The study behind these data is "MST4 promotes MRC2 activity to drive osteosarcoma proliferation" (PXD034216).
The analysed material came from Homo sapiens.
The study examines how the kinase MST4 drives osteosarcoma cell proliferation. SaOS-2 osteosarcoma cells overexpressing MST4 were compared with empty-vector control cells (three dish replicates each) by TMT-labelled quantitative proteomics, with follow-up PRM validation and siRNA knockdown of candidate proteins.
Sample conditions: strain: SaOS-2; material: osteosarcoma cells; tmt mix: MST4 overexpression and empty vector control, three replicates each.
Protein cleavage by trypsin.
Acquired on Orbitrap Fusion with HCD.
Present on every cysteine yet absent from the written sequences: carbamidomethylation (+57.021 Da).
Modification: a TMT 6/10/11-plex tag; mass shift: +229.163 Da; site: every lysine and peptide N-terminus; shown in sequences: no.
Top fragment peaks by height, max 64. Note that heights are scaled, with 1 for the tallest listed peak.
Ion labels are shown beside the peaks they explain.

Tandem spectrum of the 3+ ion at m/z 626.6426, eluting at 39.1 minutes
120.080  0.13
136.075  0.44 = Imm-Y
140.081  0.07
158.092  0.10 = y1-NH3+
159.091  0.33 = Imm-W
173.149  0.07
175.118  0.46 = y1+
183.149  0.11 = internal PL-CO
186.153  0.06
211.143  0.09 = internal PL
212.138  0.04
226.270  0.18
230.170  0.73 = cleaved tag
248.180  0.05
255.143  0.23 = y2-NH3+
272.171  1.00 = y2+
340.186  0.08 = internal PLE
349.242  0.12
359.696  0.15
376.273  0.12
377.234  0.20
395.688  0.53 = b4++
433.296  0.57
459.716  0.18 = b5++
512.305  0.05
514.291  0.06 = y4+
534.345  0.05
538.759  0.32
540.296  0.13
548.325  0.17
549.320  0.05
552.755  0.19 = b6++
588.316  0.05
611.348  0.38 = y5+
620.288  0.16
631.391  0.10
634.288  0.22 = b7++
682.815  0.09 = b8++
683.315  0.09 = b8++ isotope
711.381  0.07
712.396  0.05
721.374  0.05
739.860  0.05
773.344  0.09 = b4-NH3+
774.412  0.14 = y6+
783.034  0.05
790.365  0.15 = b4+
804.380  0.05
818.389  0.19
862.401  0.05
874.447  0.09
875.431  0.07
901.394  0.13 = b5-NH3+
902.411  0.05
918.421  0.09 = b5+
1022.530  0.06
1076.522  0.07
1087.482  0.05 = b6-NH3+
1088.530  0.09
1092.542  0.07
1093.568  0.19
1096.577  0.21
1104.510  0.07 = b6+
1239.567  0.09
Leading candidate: CREDQWYPLEPR
Assignment confidence: confident, 99%
Elemental formula: C80[13C]4H125N22[15N]O24S; Error: -1.8 ppm; Intensity explained: 58%; Bonds covered: 7 of 11; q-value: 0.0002; Taxon: Homo sapiens; Stretches of unproven order: C1-D4, L9-E10